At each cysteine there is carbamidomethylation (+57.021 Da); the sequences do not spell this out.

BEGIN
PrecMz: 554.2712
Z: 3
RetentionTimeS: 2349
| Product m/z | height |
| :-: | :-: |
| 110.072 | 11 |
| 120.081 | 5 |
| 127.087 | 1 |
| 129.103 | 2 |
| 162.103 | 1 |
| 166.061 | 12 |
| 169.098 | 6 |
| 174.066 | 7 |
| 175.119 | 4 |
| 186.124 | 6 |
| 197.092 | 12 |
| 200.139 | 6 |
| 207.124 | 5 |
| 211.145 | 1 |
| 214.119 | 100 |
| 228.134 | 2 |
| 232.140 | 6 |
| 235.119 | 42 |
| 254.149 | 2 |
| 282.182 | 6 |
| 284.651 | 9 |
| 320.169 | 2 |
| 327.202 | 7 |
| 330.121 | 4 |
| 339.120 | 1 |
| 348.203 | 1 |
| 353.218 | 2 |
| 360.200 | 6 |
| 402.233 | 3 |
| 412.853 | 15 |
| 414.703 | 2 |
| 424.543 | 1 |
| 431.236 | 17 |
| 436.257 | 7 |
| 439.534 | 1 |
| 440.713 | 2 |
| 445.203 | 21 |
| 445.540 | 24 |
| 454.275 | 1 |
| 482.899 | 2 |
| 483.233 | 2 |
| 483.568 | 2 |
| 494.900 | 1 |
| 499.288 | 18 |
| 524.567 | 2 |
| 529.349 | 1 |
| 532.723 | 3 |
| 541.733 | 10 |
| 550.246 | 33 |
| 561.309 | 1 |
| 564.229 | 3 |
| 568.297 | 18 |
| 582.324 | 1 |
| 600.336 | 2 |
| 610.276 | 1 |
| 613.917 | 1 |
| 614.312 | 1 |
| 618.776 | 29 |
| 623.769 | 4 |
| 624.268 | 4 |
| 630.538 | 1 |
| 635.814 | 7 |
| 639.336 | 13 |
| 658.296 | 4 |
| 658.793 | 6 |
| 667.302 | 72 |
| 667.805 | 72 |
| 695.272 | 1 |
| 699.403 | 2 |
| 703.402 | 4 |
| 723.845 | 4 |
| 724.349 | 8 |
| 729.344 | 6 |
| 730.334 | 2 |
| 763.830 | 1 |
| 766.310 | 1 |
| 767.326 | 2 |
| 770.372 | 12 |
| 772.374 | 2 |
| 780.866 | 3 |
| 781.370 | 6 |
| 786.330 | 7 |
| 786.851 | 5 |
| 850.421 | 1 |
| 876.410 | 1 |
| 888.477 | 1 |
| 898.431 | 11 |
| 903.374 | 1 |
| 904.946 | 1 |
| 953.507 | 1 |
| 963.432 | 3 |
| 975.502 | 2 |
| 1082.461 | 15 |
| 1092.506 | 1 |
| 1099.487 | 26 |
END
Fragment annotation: 175.119 = y1; 232.140 = y2; 360.200 = y3; 431.236 = y4; 568.297 = y5; 284.651 = y5 2+; 639.336 = y6; 320.169 = y6 2+; 667.805 = y11 2+; 445.540 = y11 3+; 724.349 = y12 2+; 781.370 = y13 2+; 214.119 = b2; 327.202 = b3; 561.309 = b5; 850.421 = y8-CH4SO; 635.814 = y11-CH4SO 2+; 197.092 = b2-NH3; 186.124 = a2; 348.203 = internal IPH; 767.326 = internal PHWQM[Oxidation]A; 110.072 = Imm-H
Top hit: VNIPHWQM[Oxidation]AHAQGR 0.60 or VNIPHW[Oxidation]QMAHAQGR 0.25
Source protein: Apoptosis-inducing factor 3 (AIFM3, Q96NN9)
Residues: 481-494

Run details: The sample comes from Homo sapiens. For digestion, trypsin was used. The fragments were produced by HCD.